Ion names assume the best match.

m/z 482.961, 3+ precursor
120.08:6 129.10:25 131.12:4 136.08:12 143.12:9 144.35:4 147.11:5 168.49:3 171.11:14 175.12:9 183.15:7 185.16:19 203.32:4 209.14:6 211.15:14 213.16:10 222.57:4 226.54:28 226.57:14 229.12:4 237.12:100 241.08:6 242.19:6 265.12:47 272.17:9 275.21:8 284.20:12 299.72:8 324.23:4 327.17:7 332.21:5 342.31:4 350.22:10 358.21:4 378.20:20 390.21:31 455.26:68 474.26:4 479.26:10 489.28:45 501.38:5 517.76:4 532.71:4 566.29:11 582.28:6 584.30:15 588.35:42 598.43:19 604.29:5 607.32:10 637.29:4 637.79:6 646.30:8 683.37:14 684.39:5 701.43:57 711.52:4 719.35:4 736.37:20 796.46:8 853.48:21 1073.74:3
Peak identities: 129.10: y1-H2O, 736.37: b6, 598.43: y5, 607.32: b5, 479.26: b4, 350.22: b3, 299.72: y5^2, 275.21: y2, 209.14: a2, 332.21: b3-H2O, 147.11: y1, 501.38: y4, 711.52: y6, 719.35: b6-NH3
Assignment: HVIEQELPLIKK, 0.90
Bonds covered: 8 of 11 | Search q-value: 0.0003
Apparently also in the isolation window: LGLVEPPNK [z=2] - 171.11: b2, 284.20: b3, 358.21: y3, 455.26: y4, 584.30: y5, 683.37: y6, 796.46: y7, 853.48: y8

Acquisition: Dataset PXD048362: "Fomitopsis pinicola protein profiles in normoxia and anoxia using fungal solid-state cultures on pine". The specimen is from Fomitopsis pinicola. The sample was digested using trypsin. Instrument | Orbitrap Exploris 480.